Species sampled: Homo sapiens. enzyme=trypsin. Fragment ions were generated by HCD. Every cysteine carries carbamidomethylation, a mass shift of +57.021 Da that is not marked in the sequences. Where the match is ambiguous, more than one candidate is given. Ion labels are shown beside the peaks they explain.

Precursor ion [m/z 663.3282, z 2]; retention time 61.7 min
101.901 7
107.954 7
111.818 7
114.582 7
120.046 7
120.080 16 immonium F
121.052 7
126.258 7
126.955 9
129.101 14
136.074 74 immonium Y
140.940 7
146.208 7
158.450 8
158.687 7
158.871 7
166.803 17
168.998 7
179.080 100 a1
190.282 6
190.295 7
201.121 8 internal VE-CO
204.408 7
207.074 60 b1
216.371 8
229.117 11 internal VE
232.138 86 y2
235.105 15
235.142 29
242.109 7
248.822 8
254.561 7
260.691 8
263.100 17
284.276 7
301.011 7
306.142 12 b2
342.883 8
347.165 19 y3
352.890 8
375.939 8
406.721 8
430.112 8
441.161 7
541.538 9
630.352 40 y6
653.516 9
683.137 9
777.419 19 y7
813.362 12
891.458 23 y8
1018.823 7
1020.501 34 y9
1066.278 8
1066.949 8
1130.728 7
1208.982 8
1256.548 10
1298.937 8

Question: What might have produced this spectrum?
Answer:
1. [Carbamyl]-YVENFGLIDGR	firm

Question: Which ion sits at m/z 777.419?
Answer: m/z 777.419 is due to y7, that is, the last 7 residues (FGLIDGR), charge 1+.

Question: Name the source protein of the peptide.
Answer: Signal peptidase complex subunit 2 (SPCS2, Q15005), residues 74 to 84.